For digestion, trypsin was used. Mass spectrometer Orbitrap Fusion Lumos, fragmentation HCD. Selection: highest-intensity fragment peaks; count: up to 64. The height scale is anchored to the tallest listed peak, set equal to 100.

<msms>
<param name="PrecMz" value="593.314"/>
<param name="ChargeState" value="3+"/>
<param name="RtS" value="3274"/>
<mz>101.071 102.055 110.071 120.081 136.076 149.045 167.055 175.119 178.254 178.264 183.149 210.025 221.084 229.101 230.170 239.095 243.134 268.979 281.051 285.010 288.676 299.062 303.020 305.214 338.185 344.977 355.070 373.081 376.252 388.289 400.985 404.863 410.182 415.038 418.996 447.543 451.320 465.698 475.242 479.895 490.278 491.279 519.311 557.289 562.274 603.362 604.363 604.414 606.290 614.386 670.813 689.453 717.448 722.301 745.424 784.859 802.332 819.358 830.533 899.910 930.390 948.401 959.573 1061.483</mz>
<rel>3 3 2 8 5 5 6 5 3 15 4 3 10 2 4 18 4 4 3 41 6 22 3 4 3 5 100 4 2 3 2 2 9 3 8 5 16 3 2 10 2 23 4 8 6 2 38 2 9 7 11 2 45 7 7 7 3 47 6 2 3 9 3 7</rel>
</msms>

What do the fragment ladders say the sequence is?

Neutral mass 1776.920 Da (precursor m/z 593.314, 3+).

Stepping through the y ions from the C-terminus, beginning from water plus a proton (19.018):
y1 175.119: +156.101 = R
y2 338.185: +163.066 = Y
y3 475.242: +137.057 = H
y4 562.274: +87.032 = S
y5 722.301: +160.027 = C(+57.02)
y6 819.358: +97.057 = P
y7 948.401: +129.043 = E
y8 1061.483: +113.082 = L/I
Subtracting the last y ion from MH+: 716.44 = an unassigned stretch

Reading the b ions from the N-terminus, with a proton (1.007) as the start:
b1 376.252: +375.245 = A with the terminal +304.21
b2 491.279: +115.027 = D
b3 604.363: +113.084 = L/I
b4 717.448: +113.085 = L/I
b5 830.533: +113.085 = L/I
b6 959.573: +129.040 = E

The spectrum is assigned to (+304.21)-ADLLLEPC(+57.02)SHYR, calculated mass 1776.915 Da. The ladders do not distinguish L from I.

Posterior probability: 99%
Matched peaks:
| m/z | ion |
|---|---|
| 819.36 | y(6) |
| 717.45 | b(4) |
| 604.36 | b(3) |
| 491.28 | b(2) |
| 410.18 | y(6)++ |
| 948.40 | y(7) |
| 722.30 | y(5) |
| 1061.48 | y(8) |
| 830.53 | b(5) |
| 562.27 | y(4) |
| 175.12 | y(1) |
| 136.08 | Y immonium |
| 305.21 | intact tag |
| 930.39 | y(7)-H2O |
| 959.57 | b(6) |
| 102.06 | E immonium |
| 802.33 | y(6)-NH3 |
| 465.70 | y(7)-H2O++ |
| 338.19 | y(2) |
| 475.24 | y(3) |
| 689.45 | a(4) |
| 110.07 | H immonium |
| 376.25 | b(1) |